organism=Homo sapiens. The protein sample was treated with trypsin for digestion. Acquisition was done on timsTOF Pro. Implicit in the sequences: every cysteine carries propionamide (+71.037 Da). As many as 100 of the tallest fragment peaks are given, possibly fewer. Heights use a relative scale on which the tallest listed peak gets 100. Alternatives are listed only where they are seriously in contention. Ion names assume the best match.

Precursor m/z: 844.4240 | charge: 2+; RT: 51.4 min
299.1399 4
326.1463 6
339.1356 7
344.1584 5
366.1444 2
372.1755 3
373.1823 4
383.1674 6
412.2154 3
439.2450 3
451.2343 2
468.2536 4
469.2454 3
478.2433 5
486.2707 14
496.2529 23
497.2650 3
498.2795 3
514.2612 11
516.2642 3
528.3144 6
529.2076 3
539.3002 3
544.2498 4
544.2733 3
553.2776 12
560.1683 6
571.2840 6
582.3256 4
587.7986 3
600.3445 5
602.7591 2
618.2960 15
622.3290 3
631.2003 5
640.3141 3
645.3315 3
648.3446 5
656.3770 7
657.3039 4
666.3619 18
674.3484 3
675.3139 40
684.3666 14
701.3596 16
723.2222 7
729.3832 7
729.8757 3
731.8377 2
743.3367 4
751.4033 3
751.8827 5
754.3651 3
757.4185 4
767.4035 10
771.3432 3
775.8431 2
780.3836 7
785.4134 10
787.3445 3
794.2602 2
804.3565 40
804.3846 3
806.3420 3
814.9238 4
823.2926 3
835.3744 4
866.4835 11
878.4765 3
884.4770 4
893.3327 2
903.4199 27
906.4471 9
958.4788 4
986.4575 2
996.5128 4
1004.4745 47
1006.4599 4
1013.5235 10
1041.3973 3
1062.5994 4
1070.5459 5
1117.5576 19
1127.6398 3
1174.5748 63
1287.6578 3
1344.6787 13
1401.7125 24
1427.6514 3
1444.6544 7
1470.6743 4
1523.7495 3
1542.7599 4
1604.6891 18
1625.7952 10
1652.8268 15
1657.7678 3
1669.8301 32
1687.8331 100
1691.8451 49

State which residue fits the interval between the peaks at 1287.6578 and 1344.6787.
Gap of 57.0209 observed, consistent with residue mass 57.0215 for glycine (G).

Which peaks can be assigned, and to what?
1687.83: parent | 1174.57: y11 | 1004.47: y9 | 804.36: y7 | 675.31: y6 | 903.42: y8 | 1401.71: y14 | 496.25: b7-H2O | 1117.56: y10 | 666.36: b9-H2O | 701.36: y14++ | 618.30: y5 | 684.37: b9 | 1344.68: y13 | 553.28: b8-H2O | 514.26: b7 | 866.48: b11-H2O | 785.41: b10 | 1013.52: b12 | 767.40: b10-H2O | 780.38: y16++ | 571.28: b8 | 326.15: b5-H2O | 383.17: b6-H2O | 344.16: b5 | 751.88: y15++ | 1070.55: b13 | 1470.67: b16 | 657.30: y6-H2O | 757.42: a10 | 884.48: b11 | 1542.76: y16-NH3 | 1287.66: y12 | 587.80: y11++ | 986.46: y9-H2O

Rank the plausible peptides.
GAGTGGLGLTVEGPCEAK
Confidence in the match: 99%

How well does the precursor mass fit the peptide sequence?
The theoretical value, m/z 844.4196, yields a relative error of +5.2 ppm.

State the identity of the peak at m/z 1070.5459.
The ion at m/z 1070.5459 is b13, corresponding to the first 13 residues (GAGTGGLGLTVEG), charge 1+.